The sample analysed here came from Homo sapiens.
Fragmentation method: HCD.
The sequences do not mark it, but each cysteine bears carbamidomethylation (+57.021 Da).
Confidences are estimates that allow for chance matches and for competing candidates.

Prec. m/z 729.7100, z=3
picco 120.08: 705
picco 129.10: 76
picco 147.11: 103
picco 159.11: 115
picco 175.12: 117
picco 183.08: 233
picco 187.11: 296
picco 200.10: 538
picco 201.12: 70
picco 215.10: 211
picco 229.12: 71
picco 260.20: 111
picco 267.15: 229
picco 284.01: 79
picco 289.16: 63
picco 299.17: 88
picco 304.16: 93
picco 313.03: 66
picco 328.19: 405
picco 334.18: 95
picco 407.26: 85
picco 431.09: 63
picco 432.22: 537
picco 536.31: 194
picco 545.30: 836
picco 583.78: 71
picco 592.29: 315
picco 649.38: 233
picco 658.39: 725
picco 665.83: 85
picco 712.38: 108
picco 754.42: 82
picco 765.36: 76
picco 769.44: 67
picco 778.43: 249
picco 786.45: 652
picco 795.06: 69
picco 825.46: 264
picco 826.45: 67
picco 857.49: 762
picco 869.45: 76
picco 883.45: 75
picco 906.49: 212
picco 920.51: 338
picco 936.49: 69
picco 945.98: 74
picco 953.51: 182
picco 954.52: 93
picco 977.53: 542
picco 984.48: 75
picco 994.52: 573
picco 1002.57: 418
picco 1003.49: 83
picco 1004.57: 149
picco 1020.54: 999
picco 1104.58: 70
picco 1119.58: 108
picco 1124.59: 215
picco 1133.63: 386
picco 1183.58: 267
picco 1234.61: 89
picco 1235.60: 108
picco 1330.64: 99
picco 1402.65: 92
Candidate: [Acetyl]-QEKRQLQDDFAQLLQER 99%
Chemical formula: C93H151N29O32; Calculated mass: 2186.1080 Da; Precursor mass error: +0.1 ppm; Cleavages seen: 12 of 16; Protein match: Leucine zipper putative tumor suppressor 2 (LZTS2, Q9BRK4); Protein positions: 399-415; Precursor neutral mass: 2186.108 Da
Labelled peaks:
m/z 545.30: y4+
m/z 857.49: y7+
m/z 658.39: y5+
m/z 120.08: immonium F
m/z 786.45: y6+
m/z 200.10: int. AQ
m/z 432.22: y3+
m/z 592.29: b9++
m/z 1183.58: b9+
m/z 825.46: b6+
m/z 953.51: b7+
m/z 1004.57: y8+
m/z 175.12: y1+
m/z 1119.58: y9+
m/z 712.38: b5+
m/z 1235.60: y10+ isotope
m/z 1330.64: b10+
m/z 304.16: y2+
m/z 1234.61: y10+
m/z 665.83: b10++
m/z 869.45: b14-H2O++
m/z 765.36: b12++
m/z 583.78: b9-NH3++
m/z 936.49: b7-NH3+
m/z 769.44: y6-NH3+